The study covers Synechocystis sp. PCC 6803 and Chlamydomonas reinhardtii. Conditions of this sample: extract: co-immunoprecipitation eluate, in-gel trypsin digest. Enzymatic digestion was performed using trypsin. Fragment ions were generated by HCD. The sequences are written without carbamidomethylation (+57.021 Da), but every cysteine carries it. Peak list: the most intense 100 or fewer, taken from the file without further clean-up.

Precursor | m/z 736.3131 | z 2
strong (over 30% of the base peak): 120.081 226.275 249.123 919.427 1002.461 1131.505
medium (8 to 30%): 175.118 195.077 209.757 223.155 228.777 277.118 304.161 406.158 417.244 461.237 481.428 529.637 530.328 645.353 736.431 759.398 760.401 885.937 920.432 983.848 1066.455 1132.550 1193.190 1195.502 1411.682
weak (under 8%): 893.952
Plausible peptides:
  FEEM[+15.9949]CNDLLER (99%)
Mods: oxidation on M4; Formula: C60H94N16O23S2; Theoretical neutral mass: 1470.6119 Da; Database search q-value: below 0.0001; Observed mass: 1470.612 Da
Labelled peaks:
mz,ion
120.08,immonium F
175.12,y1
249.12,a2
277.12,b2
304.16,y2
406.16,b3
417.24,y3
530.33,y4
645.35,y5
759.40,y6
760.40,y6 isotope
919.43,y7
920.43,y7 isotope
1002.46,y8-CH4SO
1066.46,y8
1131.51,y9-CH4SO
1195.50,y9